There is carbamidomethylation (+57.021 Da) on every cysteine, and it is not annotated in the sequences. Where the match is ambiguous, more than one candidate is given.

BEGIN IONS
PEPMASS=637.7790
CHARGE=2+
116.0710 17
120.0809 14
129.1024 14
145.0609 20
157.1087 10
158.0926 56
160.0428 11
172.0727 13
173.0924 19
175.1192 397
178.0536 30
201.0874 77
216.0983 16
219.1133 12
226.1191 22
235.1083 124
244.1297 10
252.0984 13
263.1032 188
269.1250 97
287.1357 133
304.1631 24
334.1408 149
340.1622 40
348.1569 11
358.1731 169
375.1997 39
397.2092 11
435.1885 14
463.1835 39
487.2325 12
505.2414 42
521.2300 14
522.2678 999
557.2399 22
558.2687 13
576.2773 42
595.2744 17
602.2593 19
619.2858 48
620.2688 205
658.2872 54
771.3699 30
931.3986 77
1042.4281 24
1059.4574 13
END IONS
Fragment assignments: 397.2092 [y3 +SYK], 557.2399 [y4 +C], 658.2872 [y5 +T], 771.3699 [y6 +I], 931.3986 [y7 +C], 1059.4574 [y8 +Q], 145.0609 [b2 +SG], 216.0983 [b3 +A], 129.1024 [y1-H2O], 1042.4281 [y8-NH3], 521.2300 [y8-H2O^2]
Best candidate: SGAQCITCSYK (prob. 0.90)
Elemental formula: C51H83N15O19S2
Theoretical neutral mass: 1273.5431 Da
From protein: FACT complex subunit SSRP1 (Ssrp1, Q08943)
Protein positions: 336-346
Species: Mus musculus
Cleavage: one end was not made by the enzyme
Order not fixed by the main ion series: S1-G2, S9-K11

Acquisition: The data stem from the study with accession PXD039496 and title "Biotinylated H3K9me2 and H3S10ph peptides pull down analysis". The biological source of the sample is Mus musculus. Sample details: strain: EGFP-SSC cell line; material: spermatogonial stem cell lysate; time: 48 h differentiation co-culture; extract: biotin-streptavidin peptide pull-down, on-bead digest. The protease used was trypsin. Data acquired on Orbitrap Fusion Lumos. Fragments with a clear isotope pattern were recalculated as singly charged ions.